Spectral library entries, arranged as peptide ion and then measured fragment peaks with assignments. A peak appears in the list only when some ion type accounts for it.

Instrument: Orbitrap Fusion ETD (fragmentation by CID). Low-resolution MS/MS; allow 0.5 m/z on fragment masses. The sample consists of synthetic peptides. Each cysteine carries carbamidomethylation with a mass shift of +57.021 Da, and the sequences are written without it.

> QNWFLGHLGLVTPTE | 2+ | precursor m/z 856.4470
  1265.6=100 b11
  1266.6=87 b11 M+1
  447.2=86 y4
  847.7=63 p-H2O²⁺
  1366.7=51 b12
  1367.6=47 b12 M+1
  346.1=46 y3
  1248.6=34 b11-NH3
  1349.7=27 b12-NH3
  1350.6=22 b12-NH3 M+1
  448.2=19 y4 M+1
  1023.5=17 y10
  829.4=13 y8
  1348.7=13 b12-H2O
  1166.6=13 b10
  1024.6=11 y10 M+1
  1167.5=9 b10 M+1
  429.2=9 b3
  576.3=9 b4
  1283.6=7 y12
  689.3=7 b5
  996.4=7 b8
  1136.5=6 y11
  716.4=6 y7
  1284.7=5 y12 M+1
  546.3=5 y5
  1053.5=5 b9
  1469.7=5 y13
  1463.7=5 b13
  328.1=5 y3-H2O
  968.5=5 a8
Reliability: high

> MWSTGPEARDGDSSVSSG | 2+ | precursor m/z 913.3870
  904.6=100 p-H2O²⁺
  788.9=58 b15²⁺
  780.0=55 b15-H2O²⁺
  832.6=46 b16²⁺
  1263.6=43 y13
  1320.6=32 y14
  1264.5=29 y13 M+1
  1509.6=29 y16 M+1
  1321.5=26 y14 M+1
  1508.6=25 y16
  1421.6=22 y15
  695.4=21 y8
  1037.5=20 y11
  318.2=17 b2
  1131.4=17 b10
  1016.4=16 b9
  1422.6=16 y15 M+1
  966.3=15 y10
  711.4=15 y15²⁺
  488.3=15 b4-H2O
  810.4=15 y9
  1576.6=14 b15
  999.4=14 b9-NH3
Reliability: high